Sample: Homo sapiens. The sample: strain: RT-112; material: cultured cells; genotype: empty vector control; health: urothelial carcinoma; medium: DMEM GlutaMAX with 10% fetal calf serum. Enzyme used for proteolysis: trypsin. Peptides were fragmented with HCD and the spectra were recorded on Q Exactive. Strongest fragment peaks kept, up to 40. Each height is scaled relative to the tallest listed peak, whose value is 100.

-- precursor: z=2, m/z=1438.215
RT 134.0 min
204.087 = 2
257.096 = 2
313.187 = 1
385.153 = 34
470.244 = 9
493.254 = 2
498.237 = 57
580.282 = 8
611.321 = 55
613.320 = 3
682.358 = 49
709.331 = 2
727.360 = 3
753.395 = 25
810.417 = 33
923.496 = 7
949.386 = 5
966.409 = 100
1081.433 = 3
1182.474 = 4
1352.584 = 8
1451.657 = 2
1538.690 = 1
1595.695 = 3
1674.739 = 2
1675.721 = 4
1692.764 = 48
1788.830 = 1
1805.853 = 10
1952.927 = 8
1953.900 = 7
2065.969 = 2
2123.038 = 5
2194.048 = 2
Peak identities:
y4+: 493.254
y5+ +S: 580.282
y6+ +E: 709.331
y8+ +PC(cam): 966.409
y9+ +D: 1081.433
y10+ +T: 1182.474
y12+ +GI: 1352.584
y13+ +V: 1451.657
y14+ +S: 1538.690
y15+ +G: 1595.695
y16+ +P: 1692.764
y17+ +L: 1805.853
y18+ +F: 1952.927
y20+ +GL: 2123.038
y21+ +A: 2194.048
b2+ +C(pyrocam)L: 257.096
b3+ +Q: 385.153
b4+ +I: 498.237
b5+ +L: 611.321
b6+ +A: 682.358
b7+ +A: 753.395
b8+ +G: 810.417
b9+ +L: 923.496
y8-NH3+: 949.386
y16-H2O+: 1674.739
y16-NH3+: 1675.721
y17-NH3+: 1788.830
a4+: 470.244
internal LAAG: 313.187
ID: C(pyrocam)LQILAAGLFLPGSVGITDPC(cam)ESGNFR
Certainty: fair
Neutral mass: 2874.415 Da